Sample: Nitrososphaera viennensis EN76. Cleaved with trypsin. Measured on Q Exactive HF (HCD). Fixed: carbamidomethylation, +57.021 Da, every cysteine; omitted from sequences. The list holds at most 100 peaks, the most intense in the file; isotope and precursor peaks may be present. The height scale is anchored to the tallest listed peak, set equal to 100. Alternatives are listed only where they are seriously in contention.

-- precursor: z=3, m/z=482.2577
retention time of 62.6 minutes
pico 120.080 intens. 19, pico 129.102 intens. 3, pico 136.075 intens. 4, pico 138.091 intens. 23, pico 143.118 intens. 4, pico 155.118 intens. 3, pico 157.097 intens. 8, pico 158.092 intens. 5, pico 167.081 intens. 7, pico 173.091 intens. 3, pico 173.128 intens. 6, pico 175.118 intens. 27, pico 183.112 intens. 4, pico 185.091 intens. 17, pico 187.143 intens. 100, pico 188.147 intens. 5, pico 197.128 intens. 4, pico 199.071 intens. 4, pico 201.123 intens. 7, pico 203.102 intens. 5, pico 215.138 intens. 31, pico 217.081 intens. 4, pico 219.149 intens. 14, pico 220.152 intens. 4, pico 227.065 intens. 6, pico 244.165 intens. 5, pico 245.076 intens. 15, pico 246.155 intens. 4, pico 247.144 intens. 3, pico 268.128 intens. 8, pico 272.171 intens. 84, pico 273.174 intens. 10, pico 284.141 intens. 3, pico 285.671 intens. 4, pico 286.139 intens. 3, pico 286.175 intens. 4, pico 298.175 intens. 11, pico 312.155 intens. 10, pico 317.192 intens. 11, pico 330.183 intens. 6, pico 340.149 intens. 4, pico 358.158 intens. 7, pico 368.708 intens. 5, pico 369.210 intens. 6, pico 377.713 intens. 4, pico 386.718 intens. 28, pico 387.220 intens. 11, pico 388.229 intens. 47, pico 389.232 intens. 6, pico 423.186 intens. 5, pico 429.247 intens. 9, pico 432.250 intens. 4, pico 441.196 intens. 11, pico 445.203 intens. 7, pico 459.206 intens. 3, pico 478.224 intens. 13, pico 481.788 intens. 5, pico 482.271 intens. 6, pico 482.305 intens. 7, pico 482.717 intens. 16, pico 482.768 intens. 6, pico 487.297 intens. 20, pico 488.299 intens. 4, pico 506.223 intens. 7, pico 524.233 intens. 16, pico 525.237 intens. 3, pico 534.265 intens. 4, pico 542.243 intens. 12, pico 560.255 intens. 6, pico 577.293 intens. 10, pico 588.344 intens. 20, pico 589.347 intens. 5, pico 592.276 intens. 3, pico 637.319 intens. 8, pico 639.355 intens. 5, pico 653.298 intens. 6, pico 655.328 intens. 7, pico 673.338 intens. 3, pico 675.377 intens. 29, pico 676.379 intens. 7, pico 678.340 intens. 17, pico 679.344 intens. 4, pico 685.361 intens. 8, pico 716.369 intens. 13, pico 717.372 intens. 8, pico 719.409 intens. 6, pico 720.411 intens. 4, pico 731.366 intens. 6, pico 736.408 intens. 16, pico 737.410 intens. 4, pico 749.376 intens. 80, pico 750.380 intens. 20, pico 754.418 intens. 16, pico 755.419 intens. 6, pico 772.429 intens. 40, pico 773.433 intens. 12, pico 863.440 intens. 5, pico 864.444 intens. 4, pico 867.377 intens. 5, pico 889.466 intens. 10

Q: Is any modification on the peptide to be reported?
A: Negative.

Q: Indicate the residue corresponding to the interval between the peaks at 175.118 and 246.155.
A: With a residue mass of 71.037, alanine (A) matches the gap of 71.037.

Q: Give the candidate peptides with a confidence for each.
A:
  EDITTIPSTVAAAR (firm)

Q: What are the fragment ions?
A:
ion	m/z
y4	388.23
y8	772.43
y7	675.38
y8 2+	386.72
y1	175.12
y6	588.34
y5	487.30
y8-H2O	754.42
b2	245.08
b5-H2O	542.24
y8 isotope	773.43
internal-IPS	298.18
b4-H2O	441.20
y8 2+ isotope	387.22
y3	317.19
internal-PST-H2O	268.13
b3	358.16
y7 isotope	676.38
b6-H2O	655.33
b2-H2O	227.07
b5	560.26
y4 isotope	389.23
y8-H2O isotope	755.42
y6 isotope	589.35
y1-NH3	158.09
b3-H2O	340.15
y2	246.16
a2	217.08
y8-H2O 2+	377.71
y6-H2O 2+	285.67
y5 isotope	488.30
b4	459.21
b6	673.34
internal-PST	286.14

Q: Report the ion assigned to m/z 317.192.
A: m/z: 317.192 | Ion: y3 | Description: the last 3 residues (AAR), charge 1+